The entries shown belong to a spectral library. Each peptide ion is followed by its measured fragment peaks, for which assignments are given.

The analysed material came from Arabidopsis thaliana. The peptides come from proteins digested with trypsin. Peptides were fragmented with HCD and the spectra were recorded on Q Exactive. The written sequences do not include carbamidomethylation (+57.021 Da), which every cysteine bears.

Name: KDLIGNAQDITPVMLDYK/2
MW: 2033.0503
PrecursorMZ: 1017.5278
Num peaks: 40
147.113 7 y1
160.043 6
167.020 5
175.119 4
176.020 5
178.053 51
197.129 4 int PV
210.025 100
212.022 8
226.119 5 b2-H2O
244.129 7 b2
310.178 16 y2
328.168 5 int PVM
357.214 7 b3
425.200 10 y3
470.298 6 b4
538.289 5 y4
556.282 11 int PVMLD
657.332 5
669.324 11 y5
777.393 5
865.449 23 y7
955.484 7 b9
966.500 5 y8
967.502 6 y8 isotope
1060.538 5
1068.560 9 b10
1079.581 7 y9
1086.572 8
1169.612 11 b11
1171.568 6
1194.605 9 y10
1196.585 4
1274.609 4
1305.652 4 y11-NH3
1322.673 5 y11
1393.699 6 y12
1475.728 4
1564.768 10 y14
1678.821 4
Match probability: 0.99